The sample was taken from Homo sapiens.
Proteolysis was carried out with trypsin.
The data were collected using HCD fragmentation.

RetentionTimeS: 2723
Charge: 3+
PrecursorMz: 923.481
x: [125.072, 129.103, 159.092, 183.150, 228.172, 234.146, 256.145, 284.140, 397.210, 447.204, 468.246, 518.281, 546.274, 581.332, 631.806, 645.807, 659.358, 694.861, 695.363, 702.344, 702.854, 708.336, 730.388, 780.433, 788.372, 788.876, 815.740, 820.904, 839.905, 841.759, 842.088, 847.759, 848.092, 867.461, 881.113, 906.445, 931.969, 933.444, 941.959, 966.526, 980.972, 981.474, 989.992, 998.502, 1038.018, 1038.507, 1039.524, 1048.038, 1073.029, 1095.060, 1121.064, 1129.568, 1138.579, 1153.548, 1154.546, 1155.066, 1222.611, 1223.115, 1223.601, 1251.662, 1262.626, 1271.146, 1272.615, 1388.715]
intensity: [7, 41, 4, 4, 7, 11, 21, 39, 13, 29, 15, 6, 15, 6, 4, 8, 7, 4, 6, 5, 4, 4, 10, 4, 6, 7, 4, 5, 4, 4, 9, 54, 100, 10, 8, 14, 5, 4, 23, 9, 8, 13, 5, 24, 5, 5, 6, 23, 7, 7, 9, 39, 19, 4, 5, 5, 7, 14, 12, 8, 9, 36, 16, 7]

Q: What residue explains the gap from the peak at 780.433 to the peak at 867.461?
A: A difference of 87.028 is observed; it matches serine (S), residue mass 87.032.

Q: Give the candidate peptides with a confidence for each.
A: {"KVPWYVLAGNHDHLGN(deam)VSAQIAYSK": "99%"}

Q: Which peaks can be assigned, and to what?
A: {"y2": 234.146, "y3": 397.210, "y4": 468.246, "y5": 581.332, "y7": 780.433, "y8": 867.461, "y9": 966.526, "y11": 1138.579, "y12": 1251.662, "y13": 1388.715, "y13++": 694.861, "y15++": 820.904, "y17++": 906.445, "y18++": 941.959, "y19++": 998.502, "y20++": 1048.038, "y21++": 1129.568, "y22++": 1222.611, "y23++": 1271.146, "y23+++": 847.759, "b2": 228.172, "y1-H2O": 129.103, "y18-NH3++": 933.444, "y19-NH3++": 989.992, "y20-NH3++": 1039.524, "y21-NH3++": 1121.064, "y23-NH3++": 1262.626, "internal PWY": 447.204, "internal VPWY": 546.274, "internal PWYVL": 659.358, "imm(W)": 159.092, "y13++ iso1": 695.363, "y23+++ iso1": 848.092, "y22++ iso1": 1223.115}